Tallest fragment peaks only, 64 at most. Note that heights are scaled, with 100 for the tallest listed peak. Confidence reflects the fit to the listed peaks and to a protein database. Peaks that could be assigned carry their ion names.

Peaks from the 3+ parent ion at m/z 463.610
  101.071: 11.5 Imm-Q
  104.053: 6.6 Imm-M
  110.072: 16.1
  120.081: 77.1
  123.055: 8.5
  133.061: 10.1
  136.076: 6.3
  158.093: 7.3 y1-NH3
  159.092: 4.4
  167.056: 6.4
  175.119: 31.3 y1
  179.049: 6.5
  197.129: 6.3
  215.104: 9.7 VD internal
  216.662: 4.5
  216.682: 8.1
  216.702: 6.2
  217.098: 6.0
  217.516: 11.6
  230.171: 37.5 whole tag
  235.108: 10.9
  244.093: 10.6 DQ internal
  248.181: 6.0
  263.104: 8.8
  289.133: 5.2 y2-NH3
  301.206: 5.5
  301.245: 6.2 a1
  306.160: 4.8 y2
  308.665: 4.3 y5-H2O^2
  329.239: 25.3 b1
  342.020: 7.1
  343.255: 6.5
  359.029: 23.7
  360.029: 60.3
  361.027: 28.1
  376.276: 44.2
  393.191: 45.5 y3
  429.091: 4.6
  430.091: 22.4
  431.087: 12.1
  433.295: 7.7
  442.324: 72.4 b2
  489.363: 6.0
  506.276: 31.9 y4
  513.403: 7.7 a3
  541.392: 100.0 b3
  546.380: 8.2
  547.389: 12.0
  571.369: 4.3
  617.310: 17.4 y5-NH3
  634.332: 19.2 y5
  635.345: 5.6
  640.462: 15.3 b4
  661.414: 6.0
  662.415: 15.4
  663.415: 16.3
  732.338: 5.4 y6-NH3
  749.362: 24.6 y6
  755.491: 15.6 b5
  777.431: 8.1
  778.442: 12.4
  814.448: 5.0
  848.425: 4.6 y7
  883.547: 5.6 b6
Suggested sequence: [TMT6plex]-VLVVDQLSMR - 99%
PTMs: a TMT 6/10/11-plex tag on the N-terminus
Elemental formula: C58[13C]4H110N15[15N]O17S
Theoretical neutral mass: 1387.8060 Da
Share of listed intensity explained: 50%
Cleavages seen: 9 of 9
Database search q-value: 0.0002
Protein: Syntaxin-binding protein 1 (Stxbp1, P61765)
Protein's organism: Rattus norvegicus
Order not shown by the fragments: none

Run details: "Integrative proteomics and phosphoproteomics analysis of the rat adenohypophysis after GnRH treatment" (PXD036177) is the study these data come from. The sample analysed here came from Rattus norvegicus. Digest: trypsin. Fragment spectra were generated by HCD and measured on Q Exactive HF.